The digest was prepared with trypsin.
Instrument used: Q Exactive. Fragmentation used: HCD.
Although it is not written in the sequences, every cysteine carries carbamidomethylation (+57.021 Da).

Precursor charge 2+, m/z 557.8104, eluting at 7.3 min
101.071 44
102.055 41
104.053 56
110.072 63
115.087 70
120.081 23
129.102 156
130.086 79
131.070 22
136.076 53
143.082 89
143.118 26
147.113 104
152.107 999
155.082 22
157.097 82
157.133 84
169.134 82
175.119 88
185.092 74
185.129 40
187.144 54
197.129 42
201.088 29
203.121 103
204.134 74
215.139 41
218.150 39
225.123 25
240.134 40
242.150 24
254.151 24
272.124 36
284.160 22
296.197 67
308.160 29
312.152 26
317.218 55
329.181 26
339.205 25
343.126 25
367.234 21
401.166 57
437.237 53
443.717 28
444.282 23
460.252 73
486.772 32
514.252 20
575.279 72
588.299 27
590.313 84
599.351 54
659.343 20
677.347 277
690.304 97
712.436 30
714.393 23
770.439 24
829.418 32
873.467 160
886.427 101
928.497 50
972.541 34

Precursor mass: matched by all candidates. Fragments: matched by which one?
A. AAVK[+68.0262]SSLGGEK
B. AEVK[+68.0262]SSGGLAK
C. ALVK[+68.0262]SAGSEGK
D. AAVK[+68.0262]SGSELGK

Option D, AAVK[+68.0262]SGSELGK. Ion matches (b and y): 9 for A, 3 for B, 3 for C and 11 for D.

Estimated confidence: 99%
Labelled peaks:
imm(E): 102.06
a_2: 115.09
y_1-H2O: 129.10
y_1-NH3: 130.09
b_2: 143.08
y_1: 147.11
y_2: 204.13
b_3: 242.15
b_5-H2O++: 254.15
y_3: 317.22
internal AVK[+68.0262]: 367.23
y_8++: 437.24
y_9++: 486.77
y_6: 590.31
y_7: 677.35
y_8: 873.47
y_9: 972.54